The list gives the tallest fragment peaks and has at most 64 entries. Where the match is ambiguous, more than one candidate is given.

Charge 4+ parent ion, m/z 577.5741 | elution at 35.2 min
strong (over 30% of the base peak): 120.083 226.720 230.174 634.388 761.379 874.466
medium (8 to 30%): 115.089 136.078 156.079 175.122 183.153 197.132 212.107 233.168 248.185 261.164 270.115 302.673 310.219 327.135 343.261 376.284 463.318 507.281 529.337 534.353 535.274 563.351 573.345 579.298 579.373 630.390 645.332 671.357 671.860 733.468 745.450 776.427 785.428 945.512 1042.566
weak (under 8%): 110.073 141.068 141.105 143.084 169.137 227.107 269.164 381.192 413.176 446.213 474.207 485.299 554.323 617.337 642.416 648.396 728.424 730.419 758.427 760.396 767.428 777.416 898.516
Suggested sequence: [TMT6plex]-VYAAVLENPGDGFPNASK[TMT6plex]
Conf.: strong
PTMs: a TMT 6/10/11-plex tag on the N-terminus and a TMT 6/10/11-plex tag on K18; Molecular formula: C99[13C]8H165N23[15N]2O31; Theoretical neutral mass: 2306.2312 Da; Intensity explained: 31%; Bonds covered: 8 of 17; Neutral mass: 2306.267 Da; Order taken from the database: V1-A3, L6-F13
Interpreted peaks: immonium F 120.083, immonium Y 136.078, cleaved tag 230.174, PGD internal 270.115, PGDG internal 327.135, y1 376.284, y2 463.318, PGDGF internal 474.207, y3 534.353, b3 563.351, y4-H2O 630.390, b4 634.388, y4 648.396, y5-NH3 728.424, b5 733.468, y5 745.450

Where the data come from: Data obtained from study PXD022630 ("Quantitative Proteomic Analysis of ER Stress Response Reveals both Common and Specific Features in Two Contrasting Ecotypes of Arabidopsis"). Sample from Arabidopsis thaliana. Experimental condition: material: whole seedlings. Enzyme used for proteolysis: trypsin. Instrument: Q Exactive, HCD.